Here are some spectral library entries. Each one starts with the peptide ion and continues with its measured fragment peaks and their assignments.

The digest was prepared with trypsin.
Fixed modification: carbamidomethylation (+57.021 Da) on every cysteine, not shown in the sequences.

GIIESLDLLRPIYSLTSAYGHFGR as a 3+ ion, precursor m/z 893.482
peak 215.14 I=123 (int(LT))
peak 232.14 I=75 (y(2))
peak 239.18 I=84
peak 243.13 I=214 (int(IE))
peak 284.20 I=286 (b(3))
peak 312.16 I=69 (int(IES-H2O))
peak 330.16 I=76 (int(IES))
peak 368.68 I=78 (y(6)++)
peak 374.21 I=44 (int(PIY))
peak 379.21 I=143 (y(3))
peak 385.24 I=46 (a(4))
peak 387.19 I=38
peak 413.24 I=139 (b(4))
peak 443.23 I=76
peak 447.71 I=83 (y(8)++)
peak 470.77 I=41
peak 498.24 I=109 (y(9)++)
peak 500.27 I=125 (b(5))
peak 516.27 I=161 (y(4))
peak 573.29 I=395 (y(5))
peak 599.34 I=38
peak 698.42 I=92
peak 710.37 I=41 (b(7)-H2O)
peak 712.42 I=35
peak 728.39 I=101 (b(7))
peak 736.35 I=573 (y(6))
peak 785.40 I=130
peak 807.39 I=355 (y(7))
peak 827.46 I=115
peak 836.78 I=71 (y(22)+++)
peak 841.47 I=88 (b(8))
peak 862.94 I=210 (y(15)++)
peak 896.44 I=36
peak 908.57 I=39
peak 919.49 I=159 (y(16)++)
peak 940.55 I=135
peak 954.55 I=42 (b(9))
peak 976.04 I=274 (y(17)++)
peak 995.47 I=717 (y(9))
peak 1024.55 I=37 (y(18)-H2O++)
peak 1033.55 I=478 (y(18)++)
peak 1072.60 I=35
peak 1090.09 I=327 (y(19)++)
peak 1108.55 I=155 (y(10))
peak 1109.57 I=79
peak 1110.65 I=471 (b(10))
peak 1125.09 I=131 (y(20)-NH3++)
peak 1133.61 I=808 (y(20)++)
peak 1189.12 I=138 (y(21)-H2O++)
peak 1195.58 I=223 (y(11))
peak 1198.13 I=554 (y(21)++)
peak 1198.63 I=999 (y(21)++ isotope)
peak 1254.69 I=208 (y(22)++)
peak 1255.17 I=394
peak 1292.78 I=78
peak 1320.80 I=106 (b(12))
peak 1321.81 I=130 (b(12) isotope)
peak 1358.67 I=83 (y(12))
peak 1483.83 I=73 (b(13))
peak 1568.80 I=242 (y(14))
peak 1570.84 I=104
peak 1571.87 I=111
peak 1572.85 I=38
peak 1684.97 I=39
P(correct): 0.99